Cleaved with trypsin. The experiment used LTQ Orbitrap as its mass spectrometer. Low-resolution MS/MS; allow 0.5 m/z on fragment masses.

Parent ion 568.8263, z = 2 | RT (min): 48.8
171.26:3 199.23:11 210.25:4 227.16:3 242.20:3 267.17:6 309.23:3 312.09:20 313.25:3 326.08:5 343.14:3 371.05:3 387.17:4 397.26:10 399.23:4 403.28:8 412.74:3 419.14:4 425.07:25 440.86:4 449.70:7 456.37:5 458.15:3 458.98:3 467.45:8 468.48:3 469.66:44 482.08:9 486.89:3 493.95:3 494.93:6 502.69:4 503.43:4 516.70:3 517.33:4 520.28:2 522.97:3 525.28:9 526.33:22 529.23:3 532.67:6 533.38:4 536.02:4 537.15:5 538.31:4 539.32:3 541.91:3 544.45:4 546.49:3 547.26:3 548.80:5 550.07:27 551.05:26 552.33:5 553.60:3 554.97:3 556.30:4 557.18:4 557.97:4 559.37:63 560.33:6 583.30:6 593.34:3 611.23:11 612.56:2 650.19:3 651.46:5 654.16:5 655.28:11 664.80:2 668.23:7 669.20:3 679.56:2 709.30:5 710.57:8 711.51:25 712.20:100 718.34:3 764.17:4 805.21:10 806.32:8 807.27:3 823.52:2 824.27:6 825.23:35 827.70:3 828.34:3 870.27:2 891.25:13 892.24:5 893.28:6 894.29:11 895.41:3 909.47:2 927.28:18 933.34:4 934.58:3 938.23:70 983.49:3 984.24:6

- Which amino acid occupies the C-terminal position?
  The residue is lysine (K).

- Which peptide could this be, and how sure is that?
  VVLLGEGC[+57.0215]VGK[+6.0201] (confidence 0.99)

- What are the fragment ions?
  b2 = 199.23; y3 = 309.23; b3 = 312.09; a4 = 397.26; b4 = 425.07; y9^2 = 469.66; b5 = 482.08; y5 = 526.33; parent-H2O^2 = 559.37; b6 = 611.23; y6 = 655.28; b7 = 668.23; b7 isotope = 669.20; y7 = 712.20; y8 = 825.23; b8 = 828.34; b9 = 927.28; y9 = 938.23